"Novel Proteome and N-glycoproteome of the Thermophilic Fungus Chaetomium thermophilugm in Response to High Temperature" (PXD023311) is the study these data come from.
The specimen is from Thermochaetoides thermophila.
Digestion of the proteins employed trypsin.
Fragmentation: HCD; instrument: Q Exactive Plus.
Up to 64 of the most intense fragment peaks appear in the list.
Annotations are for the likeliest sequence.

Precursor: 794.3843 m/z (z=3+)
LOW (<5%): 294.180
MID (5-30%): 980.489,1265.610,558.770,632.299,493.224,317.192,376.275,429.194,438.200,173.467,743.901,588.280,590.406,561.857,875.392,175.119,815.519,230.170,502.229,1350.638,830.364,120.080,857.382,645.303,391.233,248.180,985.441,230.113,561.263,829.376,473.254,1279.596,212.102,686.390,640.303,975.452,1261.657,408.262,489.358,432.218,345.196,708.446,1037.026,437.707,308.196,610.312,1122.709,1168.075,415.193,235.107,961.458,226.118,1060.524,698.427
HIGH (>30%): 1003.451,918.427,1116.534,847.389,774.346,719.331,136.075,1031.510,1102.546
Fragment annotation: [(175.119, "y1 +R"), (317.192, "y3 +AA"), (432.218, "y4 +D"), (561.263, "y5 +E"), (632.299, "y6 +A"), (719.331, "y7 +S"), (847.389, "y8 +Q"), (918.427, "y9 +A"), (1031.510, "y10 +I"), (1102.546, "y11 +A"), (1265.610, "y12 +Y"), (345.196, "b1 +[TMT6plex]-D"), (473.254, "b2 +Q"), (588.280, "b3 +N[Deamidated]"), (645.303, "b4 +G"), (774.346, "b5 +E"), (875.392, "b6 +T"), (1003.451, "b7 +Q"), (1116.534, "b8 +I"), (1279.596, "b9 +Y"), (1350.638, "b10 +A"), (415.193, "y4-NH3"), (829.376, "y8-H2O"), (830.364, "y8-NH3"), (857.382, "b6-H2O"), (985.441, "b7-H2O"), (975.452, "a7"), (212.102, "internal TQ-H2O"), (230.113, "internal TQ"), (235.107, "internal YA"), (136.075, "immonium Y"), (230.170, "tag ion")]
Candidate peptides:
  [TMT6plex]-DQN[Deamidated]GETQIYAIAQSAEDAAR (99%)
PTMs: a TMT 6/10/11-plex tag on the N-terminus and deamidation on N3
Elemental formula: C96[13C]4H158N27[15N]O39
Calculated monoisotopic mass: 2380.1346 Da
Precursor error: -1.5 ppm
Protein: serine--tRNA ligase (CTHT_0007410, G0RYP4)
Protein positions: 303-322
Taxon: Chaetomium thermophilum
Order taken from the database: none